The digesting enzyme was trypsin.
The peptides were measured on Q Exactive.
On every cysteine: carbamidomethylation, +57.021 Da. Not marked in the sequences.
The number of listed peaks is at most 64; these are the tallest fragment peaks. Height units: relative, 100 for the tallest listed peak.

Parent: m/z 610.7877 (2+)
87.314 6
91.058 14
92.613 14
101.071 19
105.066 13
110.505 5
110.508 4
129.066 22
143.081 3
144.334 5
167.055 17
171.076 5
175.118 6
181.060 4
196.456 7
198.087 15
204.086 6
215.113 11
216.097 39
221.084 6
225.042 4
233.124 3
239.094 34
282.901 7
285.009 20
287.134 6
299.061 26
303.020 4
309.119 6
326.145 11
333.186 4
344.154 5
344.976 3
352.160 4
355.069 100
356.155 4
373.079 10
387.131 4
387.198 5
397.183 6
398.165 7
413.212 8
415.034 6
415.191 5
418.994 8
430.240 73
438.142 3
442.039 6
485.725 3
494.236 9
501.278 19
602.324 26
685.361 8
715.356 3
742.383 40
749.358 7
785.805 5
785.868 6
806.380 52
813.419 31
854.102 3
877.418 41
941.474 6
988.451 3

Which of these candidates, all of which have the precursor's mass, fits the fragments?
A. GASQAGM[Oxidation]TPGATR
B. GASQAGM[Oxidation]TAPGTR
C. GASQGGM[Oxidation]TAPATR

Answer: B

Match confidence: very strong, 99%
Labelled peaks:
175.118: y1
333.186: y3
430.240: y4
501.278: y5
602.324: y6
749.358: y7
806.380: y8
877.418: y9
129.066: b2
216.097: b3
344.154: b4
415.191: b5
413.212: y4-NH3
685.361: y7-CH4SO
742.383: y8-CH4SO
813.419: y9-CH4SO
941.474: y10-CH4SO
988.451: y10-NH3
494.236: y10-H2O++
198.087: b3-H2O
326.145: b4-H2O
397.183: b5-H2O
398.165: b5-NH3
101.071: a2
387.198: a5
287.134: internal ASQ